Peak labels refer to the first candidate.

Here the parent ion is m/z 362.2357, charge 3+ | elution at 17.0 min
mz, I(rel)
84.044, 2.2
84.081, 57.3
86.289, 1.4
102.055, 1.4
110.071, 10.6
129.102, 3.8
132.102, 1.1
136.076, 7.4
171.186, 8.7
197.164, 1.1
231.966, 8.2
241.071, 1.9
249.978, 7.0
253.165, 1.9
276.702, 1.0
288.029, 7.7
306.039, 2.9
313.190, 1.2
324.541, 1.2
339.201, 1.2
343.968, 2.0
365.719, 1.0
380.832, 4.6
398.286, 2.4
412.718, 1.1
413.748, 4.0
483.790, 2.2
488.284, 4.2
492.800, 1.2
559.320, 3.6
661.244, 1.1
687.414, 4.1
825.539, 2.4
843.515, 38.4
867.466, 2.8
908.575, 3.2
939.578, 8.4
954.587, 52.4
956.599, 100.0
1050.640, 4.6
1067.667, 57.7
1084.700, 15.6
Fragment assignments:
y1 +L: 132.102
y4 +ARE: 488.284
y5 +A: 559.320
y6 +K: 687.414
y7 +R: 843.515
y8 +I: 956.599
b3 +KIR: 398.286
y7-17^2: 413.748
y8-17: 939.578
p: 1084.700
imm E-18: 84.044
imm K-17: 84.081
imm E: 102.055
Assignment: KIRKAAREL
Est. probability: 0.99
PTMs: none | Calculated monoisotopic mass: 1083.6877 Da | Intensity explained: 54% | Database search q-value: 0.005 | From protein: Small ribosomal subunit protein uS4 (RPS9, P46781) | Observed mass: 1083.685 Da | Residues whose order the peaks leave open: A6-E8

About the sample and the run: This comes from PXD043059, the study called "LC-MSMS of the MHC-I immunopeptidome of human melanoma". Taxon: Homo sapiens. The sample: extract: MHC class I immunoprecipitated peptides. Protease digestion: not performed. Which instrument? orbitrap.